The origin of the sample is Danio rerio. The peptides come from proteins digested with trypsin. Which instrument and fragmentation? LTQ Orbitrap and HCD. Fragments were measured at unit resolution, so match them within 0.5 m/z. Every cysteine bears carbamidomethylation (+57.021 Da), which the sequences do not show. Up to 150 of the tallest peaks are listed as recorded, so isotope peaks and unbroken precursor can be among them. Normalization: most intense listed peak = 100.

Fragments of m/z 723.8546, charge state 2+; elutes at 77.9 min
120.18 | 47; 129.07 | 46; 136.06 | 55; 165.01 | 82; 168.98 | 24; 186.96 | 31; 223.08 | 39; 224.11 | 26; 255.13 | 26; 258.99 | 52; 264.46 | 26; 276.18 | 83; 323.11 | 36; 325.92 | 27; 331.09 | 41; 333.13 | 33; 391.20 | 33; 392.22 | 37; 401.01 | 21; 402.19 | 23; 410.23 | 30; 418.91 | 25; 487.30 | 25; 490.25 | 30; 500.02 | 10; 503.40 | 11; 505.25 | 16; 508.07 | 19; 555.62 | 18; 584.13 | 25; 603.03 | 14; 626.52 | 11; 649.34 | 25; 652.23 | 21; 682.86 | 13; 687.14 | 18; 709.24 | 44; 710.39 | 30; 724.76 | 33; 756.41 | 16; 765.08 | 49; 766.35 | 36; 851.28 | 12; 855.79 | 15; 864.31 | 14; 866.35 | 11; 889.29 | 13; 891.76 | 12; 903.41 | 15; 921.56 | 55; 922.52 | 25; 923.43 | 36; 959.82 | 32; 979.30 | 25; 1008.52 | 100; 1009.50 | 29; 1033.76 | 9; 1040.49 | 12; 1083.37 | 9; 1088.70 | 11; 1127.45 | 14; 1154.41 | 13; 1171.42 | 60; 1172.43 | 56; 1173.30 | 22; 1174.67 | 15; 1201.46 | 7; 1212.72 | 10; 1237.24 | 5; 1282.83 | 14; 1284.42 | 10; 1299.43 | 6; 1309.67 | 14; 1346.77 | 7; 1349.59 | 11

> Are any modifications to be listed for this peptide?
No, none to report.

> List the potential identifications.
FQYSGVLFGDSAR
Confidence: confident

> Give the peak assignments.
136.06 = imm(Y); 258.99 = b2-NH3; 276.18 = b2; 333.13 = y3; 487.30 = y5-H2O; 505.25 = y5; 508.07 = b4-H2O; 652.23 = y6; 765.08 = y7; 864.31 = y8; 903.41 = y9-H2O; 921.56 = y9; 922.52 = y9 isotope; 1008.52 = y10; 1009.50 = y10 isotope; 1171.42 = y11; 1201.46 = b11; 1299.43 = y12

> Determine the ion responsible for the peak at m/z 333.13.
m/z 333.13, ion y3, the last 3 residues (SAR), charge 1+.

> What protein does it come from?
Sushi, von Willebrand factor type A, EGF and pentraxin domain-containing protein 1 isoform X1 (si:ch73-217n20.1, A0A8M3B6F5), residues 541 to 553.